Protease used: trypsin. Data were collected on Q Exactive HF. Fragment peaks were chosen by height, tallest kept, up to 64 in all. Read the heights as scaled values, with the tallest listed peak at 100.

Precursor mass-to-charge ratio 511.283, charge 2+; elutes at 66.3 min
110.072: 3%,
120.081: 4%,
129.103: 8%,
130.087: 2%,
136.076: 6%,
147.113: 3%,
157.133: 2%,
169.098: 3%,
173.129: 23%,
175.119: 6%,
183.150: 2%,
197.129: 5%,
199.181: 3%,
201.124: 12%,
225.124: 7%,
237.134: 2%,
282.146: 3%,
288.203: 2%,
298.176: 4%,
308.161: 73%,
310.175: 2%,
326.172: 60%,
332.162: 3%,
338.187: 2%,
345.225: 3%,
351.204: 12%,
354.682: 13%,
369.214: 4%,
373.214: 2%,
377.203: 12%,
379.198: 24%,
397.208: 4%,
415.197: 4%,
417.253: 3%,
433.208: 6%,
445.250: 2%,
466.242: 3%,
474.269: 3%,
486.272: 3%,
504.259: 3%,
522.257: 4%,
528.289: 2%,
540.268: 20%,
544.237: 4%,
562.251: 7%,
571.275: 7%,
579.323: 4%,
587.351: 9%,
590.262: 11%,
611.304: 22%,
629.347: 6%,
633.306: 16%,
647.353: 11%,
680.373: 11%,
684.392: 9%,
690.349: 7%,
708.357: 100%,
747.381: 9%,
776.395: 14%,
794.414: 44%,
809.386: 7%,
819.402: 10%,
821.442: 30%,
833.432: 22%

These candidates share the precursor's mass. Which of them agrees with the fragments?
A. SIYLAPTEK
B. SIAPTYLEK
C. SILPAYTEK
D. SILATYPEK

Select C (SILPAYTEK). Ion types: b and y; matched: 4 for A, 4 for B, 8 for C and 6 for D.

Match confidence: near certain
Ion assignments:
- 129.103: y(1)-H2O
- 130.087: y(1)-NH3
- 136.076: immonium Y
- 147.113: y(1)
- 173.129: a(2)
- 201.124: b(2)
- 332.162: PAY internal
- 354.682: y(6)++
- 377.203: y(3)
- 433.208: PAYT internal
- 522.257: y(4)-H2O
- 540.268: y(4)
- 562.251: PAYTE internal
- 611.304: y(5)
- 690.349: y(6)-H2O
- 708.357: y(6)
- 821.442: y(7)